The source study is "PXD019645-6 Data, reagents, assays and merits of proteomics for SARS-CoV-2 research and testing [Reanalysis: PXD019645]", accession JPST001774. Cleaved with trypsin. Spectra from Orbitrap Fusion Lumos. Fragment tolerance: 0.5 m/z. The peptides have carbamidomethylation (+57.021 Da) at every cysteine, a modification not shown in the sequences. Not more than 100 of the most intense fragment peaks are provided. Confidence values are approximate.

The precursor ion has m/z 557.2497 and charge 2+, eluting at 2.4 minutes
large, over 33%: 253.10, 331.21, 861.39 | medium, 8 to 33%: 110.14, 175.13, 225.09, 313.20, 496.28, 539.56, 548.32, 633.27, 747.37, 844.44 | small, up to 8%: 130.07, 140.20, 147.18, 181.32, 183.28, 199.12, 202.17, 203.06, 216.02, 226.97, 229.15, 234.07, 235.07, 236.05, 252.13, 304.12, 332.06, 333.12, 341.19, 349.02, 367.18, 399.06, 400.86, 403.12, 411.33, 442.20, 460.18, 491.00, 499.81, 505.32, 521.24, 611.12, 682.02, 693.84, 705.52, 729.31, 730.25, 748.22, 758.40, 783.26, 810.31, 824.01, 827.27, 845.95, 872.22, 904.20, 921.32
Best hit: DHNNTEVER
ID confidence: 0.99
Other possibilities: none close
Elemental formula: C43H68N16O19 | Calculated monoisotopic mass: 1112.4847 Da | Mass error: +0.2 ppm | Precursor neutral mass: 1112.485 Da
Labelled peaks: 175.13: y1 +R; 304.12: y2 +E; 403.12: y3 +V; 633.27: y5 +TE; 747.37: y6 +N; 861.39: y7 +N; 499.81: y8^2 +H; 253.10: b2 +DH; 367.18: b3 +N; 810.31: b7; 729.31: y6-H2O; 730.25: y6-NH3; 844.44: y7-NH3; 235.07: b2-H2O; 225.09: a2; 548.32: precursor-H2O^2; 110.14: imm(H); 748.22: y6 M+1